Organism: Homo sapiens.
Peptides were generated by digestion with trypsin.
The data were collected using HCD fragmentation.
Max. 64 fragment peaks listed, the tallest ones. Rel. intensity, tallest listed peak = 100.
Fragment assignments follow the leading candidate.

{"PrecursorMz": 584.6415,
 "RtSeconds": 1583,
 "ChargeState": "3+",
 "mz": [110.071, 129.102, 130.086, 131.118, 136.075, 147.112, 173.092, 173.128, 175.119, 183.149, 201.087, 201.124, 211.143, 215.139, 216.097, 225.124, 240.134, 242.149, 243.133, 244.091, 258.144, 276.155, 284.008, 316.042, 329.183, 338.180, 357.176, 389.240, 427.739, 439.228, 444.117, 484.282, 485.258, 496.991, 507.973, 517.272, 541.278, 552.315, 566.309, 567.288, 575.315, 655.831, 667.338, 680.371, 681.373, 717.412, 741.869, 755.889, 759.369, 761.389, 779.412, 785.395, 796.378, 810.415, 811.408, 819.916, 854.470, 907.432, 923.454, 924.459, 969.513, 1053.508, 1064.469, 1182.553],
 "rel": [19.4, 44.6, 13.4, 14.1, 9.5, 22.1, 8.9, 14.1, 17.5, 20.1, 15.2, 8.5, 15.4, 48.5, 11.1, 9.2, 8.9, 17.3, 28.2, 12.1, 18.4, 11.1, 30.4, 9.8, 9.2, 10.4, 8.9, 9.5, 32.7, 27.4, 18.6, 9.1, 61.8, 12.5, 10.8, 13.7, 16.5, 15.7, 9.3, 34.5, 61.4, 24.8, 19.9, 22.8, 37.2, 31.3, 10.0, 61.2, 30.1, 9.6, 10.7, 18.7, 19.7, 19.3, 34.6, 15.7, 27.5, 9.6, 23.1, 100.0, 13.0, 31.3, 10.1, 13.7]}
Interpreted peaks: 136.075 Y immonium | 175.119 y(1) | 225.124 b(2)-NH3 | 242.149 b(2) | 329.183 b(3) | 338.180 y(2) | 439.228 y(3) | 552.315 y(4) | 655.831 y(10)^2+ | 667.338 y(5) | 755.889 y(12)^2+ | 796.378 y(6) | 811.408 b(7)-NH3 | 819.916 y(13)^2+ | 1053.508 y(8) | 1182.553 y(9)
Proposed sequence: IQSIKEEKEDITYR (99%)
Elemental formula: C76H126N20O27; Monoisotopic mass: 1750.9101 Da; Mass error: -4.3 ppm; Cleavages seen: 12 of 13; Precursor neutral mass: 1750.903 Da